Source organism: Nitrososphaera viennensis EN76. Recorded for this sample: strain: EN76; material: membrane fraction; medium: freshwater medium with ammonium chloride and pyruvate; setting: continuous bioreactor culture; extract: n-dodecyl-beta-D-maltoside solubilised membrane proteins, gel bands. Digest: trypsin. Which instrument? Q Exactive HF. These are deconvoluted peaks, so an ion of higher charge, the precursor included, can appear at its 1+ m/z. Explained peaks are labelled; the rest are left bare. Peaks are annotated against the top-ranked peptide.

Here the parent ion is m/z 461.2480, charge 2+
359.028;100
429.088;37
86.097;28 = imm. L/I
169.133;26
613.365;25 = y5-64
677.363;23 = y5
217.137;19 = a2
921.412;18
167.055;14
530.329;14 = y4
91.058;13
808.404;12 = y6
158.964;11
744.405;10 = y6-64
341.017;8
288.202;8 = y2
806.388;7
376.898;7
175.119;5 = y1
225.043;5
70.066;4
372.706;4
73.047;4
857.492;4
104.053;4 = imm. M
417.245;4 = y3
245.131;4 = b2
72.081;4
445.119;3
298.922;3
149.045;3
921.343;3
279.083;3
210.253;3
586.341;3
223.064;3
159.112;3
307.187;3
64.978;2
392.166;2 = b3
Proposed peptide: LMM[+15.9949]LEIR
Probability correct: 99%
Molecular formula: C39H72N10O11S2 | Explained intensity: 35% | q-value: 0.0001